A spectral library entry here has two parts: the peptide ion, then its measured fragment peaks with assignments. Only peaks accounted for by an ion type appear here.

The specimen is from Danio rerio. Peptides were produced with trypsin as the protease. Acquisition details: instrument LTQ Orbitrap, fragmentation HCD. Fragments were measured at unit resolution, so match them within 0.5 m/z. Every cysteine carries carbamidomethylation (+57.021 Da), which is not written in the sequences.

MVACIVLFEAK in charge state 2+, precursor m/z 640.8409
129.12	4	y_1-18
147.14	3	y_1
203.17	100	a_2
218.25	12	y_2
231.13	40	b_2
302.17	11	b_3
329.14	6	y_3-18
347.18	7	y_3
444.25	8	b_4-18
462.23	5	b_4
490.25	5	y_8^2+
494.27	17	y_4
557.35	4	b_5-18
575.30	3	b_5
607.33	19	y_5
608.33	4	y_5 isotope
706.41	37	y_6
707.45	7	y_6 isotope
819.49	28	y_7
820.45	10	y_7 isotope
979.47	26	y_8
980.46	13	y_8 isotope
1050.53	79	y_9
1051.51	35	y_9 isotope
1149.60	9	y_10
1150.59	3	y_10 isotope
Estimated confidence: firm

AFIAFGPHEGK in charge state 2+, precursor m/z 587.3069
120.16	11	imm F
191.14	53	a_2
204.19	7	y_2
219.12	65	b_2
332.28	30	b_3
333.18	9	y_3
386.22	11	y_7^2+
403.20	13	b_4
421.44	14	b_8^2+ or y_8^2+
478.32	20	y_9^2+
567.28	16	y_5
568.38	8	y_5 isotope
624.26	46	y_6
625.26	14	y_6 isotope
753.35	6	y_7-18
771.34	61	y_7
772.26	21	y_7 isotope
842.34	100	y_8
843.36	24	y_8 isotope
955.44	37	y_9
956.45	20	y_9 isotope
970.45	4	b_9
1027.53	1	b_10
Estimated confidence: firm

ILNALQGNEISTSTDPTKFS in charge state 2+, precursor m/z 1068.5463
199.29	54	a_2
227.23	37	b_2
341.30	42	b_3
395.32	40	b_4-17
412.32	100	b_4
413.23	27	b_4 isotope
508.30	23	b_5-17
525.29	48	b_5
579.28	81	y_5
580.31	38	y_5 isotope
653.38	20	b_6
694.36	20	y_6
778.45	18	y_7-17
1183.67	16	y_11
1483.65	70	y_14
1484.63	68	y_14 isotope
1540.71	7	b_15-17
1594.77	20	y_15-17
1611.88	15	y_15
1892.89	7	y_18-17
Estimated confidence: firm

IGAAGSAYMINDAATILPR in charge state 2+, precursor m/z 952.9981
171.20	20	b_2
242.27	37	b_3
272.18	63	y_2
285.23	28	a_4
385.24	42	y_3
542.49	16	y_10^2+
599.46	27	y_5
670.49	28	y_6
741.46	50	y_7
804.39	19	b_9-18
822.43	20	b_9
856.48	25	y_8
868.43	38	y_17^2+
970.51	100	y_9
971.52	66	y_9 isotope
1083.52	72	y_10
1214.63	91	y_11
1377.68	86	y_12
1378.67	84	y_12 isotope
1407.54	7	b_15
1448.72	43	y_13
1535.86	19	y_14
1592.81	13	y_15
1663.94	7	y_16
Estimated confidence: firm